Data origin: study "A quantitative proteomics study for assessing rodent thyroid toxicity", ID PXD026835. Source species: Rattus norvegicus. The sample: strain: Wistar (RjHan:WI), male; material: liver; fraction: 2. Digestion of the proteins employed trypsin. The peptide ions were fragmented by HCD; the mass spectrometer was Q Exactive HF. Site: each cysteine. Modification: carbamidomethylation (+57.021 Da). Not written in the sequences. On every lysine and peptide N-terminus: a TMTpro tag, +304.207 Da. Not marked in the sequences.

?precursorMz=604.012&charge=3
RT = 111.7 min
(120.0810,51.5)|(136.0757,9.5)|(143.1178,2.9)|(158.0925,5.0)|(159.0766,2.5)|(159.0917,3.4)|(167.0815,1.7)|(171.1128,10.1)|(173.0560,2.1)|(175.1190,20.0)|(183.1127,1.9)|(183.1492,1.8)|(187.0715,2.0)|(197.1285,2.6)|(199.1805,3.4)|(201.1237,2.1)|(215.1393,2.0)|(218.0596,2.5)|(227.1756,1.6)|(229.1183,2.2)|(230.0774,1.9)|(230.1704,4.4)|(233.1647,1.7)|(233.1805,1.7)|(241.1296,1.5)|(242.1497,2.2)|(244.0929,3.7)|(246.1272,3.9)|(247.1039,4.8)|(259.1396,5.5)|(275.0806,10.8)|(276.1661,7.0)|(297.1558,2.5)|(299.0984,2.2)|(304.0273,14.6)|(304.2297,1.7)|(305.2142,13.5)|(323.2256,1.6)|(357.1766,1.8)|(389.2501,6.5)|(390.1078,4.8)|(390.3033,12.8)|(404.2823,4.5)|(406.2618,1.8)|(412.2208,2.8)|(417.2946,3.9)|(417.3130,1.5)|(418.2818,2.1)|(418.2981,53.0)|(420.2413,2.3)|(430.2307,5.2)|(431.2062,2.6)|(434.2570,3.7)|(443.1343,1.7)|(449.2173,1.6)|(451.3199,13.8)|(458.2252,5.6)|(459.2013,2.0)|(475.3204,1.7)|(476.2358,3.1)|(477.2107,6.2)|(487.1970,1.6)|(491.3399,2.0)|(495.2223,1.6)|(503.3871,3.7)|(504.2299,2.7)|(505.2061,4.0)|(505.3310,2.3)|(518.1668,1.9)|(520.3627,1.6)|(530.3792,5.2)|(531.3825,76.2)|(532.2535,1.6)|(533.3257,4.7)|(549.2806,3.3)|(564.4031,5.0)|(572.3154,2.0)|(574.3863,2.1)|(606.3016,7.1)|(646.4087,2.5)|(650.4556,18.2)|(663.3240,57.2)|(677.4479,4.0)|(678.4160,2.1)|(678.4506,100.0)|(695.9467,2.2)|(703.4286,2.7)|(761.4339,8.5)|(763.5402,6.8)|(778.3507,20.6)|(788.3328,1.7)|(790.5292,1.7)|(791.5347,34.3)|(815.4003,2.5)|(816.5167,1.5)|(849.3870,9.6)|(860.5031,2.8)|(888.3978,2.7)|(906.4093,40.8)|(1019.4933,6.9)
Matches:
- LLFLLGADGGCITR (99%)
Modifications: only the fixed ones
Calculated mass: 1809.0143 Da
Explained intensity: 76%
Species: Rattus norvegicus
Order not fixed by the main ion series: none
Peak annotations:
y_1 175.1190
y_2 276.1661
y_3 389.2501
y_4 549.2806
y_5 606.3016
y_6 663.3240
y_7 778.3507
y_8 849.3870
y_9 906.4093
y_10 1019.4933
b_1 418.2981
b_2 531.3825
b_3 678.4506
b_4 791.5347
y_1-NH3 158.0925
y_2-NH3 259.1396
y_4-NH3 532.2535
y_9-H2O 888.3978
a_1 390.3033
a_2 503.3871
a_3 650.4556
a_4 763.5402
int LG-CO 143.1178
int AD-CO 159.0766
int LG 171.1128
int DG 173.0560
int AD 187.0715
int IT-H2O 197.1285
int LL-CO 199.1805
int IT 215.1393
int GC 218.0596
int LL 227.1756
int DGG 230.0774
int LGA 242.1497
int GAD 244.0929
int GGC 275.0806
int LGAD 357.1766
int DGGC 390.1078
imm F 120.0810
whole tag 305.2142